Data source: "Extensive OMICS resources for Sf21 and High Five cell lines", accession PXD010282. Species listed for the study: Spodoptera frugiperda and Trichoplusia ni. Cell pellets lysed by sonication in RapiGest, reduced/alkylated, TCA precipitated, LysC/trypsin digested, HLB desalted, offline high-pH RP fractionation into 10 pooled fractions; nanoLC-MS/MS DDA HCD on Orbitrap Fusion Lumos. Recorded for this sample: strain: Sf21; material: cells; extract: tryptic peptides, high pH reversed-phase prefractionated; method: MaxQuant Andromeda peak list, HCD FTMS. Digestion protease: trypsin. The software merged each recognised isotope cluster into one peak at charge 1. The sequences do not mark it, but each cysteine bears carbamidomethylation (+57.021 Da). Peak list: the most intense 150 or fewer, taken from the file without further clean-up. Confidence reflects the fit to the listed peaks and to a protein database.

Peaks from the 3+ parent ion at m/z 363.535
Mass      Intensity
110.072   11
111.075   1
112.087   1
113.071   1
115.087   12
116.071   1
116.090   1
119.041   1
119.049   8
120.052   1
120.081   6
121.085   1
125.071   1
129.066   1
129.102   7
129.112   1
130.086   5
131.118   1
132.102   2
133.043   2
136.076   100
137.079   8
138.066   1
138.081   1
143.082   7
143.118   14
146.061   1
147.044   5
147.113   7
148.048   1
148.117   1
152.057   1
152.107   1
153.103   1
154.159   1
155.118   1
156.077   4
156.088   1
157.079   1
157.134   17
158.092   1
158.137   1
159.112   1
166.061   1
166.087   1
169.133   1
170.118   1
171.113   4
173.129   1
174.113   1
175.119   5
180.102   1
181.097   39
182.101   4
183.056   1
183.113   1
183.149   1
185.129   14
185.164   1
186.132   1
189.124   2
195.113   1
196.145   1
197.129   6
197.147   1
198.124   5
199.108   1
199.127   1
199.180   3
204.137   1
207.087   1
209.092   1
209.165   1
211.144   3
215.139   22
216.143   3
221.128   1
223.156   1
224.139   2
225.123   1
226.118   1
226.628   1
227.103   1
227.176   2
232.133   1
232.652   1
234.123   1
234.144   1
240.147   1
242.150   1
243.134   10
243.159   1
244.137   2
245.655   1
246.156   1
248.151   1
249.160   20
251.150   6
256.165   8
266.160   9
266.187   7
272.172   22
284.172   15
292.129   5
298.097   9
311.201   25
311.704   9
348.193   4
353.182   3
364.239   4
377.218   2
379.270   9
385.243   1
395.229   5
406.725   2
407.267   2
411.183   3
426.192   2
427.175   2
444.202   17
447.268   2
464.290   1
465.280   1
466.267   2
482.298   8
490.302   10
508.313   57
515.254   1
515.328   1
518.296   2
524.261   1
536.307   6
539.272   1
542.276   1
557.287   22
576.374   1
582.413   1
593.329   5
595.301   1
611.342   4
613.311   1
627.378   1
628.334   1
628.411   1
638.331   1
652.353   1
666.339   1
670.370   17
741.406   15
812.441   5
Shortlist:
1) YLAALLCHK [99%]
Molecular formula: C50H81N13O12S | Theoretical neutral mass: 1087.5848 Da | Intensity explained: 38% | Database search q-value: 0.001 | Neutral mass: 1087.583 Da | Order not fixed by the main ion series: Y1-L2
Fragment annotation: 147.113 = y1+ +K | 284.172 = y2+ +H | 444.202 = y3+ +C | 557.287 = y4+ +L | 670.370 = y5+ +L | 741.406 = y6+ +A | 812.441 = y7+ +A | 406.725 = y7++ | 348.193 = b3+ +YLA | 129.102 = y1-H2O+ | 130.086 = y1-NH3+ | 266.160 = y2-H2O+ | 426.192 = y3-H2O+ | 427.175 = y3-NH3+ | 539.272 = y4-H2O+ | 249.160 = a2+ | 256.165 = internal LAA | 411.183 = internal LCH | 524.261 = internal LLCH | 110.072 = Imm-H | 133.043 = Imm-C(cam) | 136.076 = Imm-Y | 111.075 = Imm-H 13C | 137.079 = Imm-Y 13C | 138.081 = Imm-Y 13C2 | 148.117 = y1+ 13C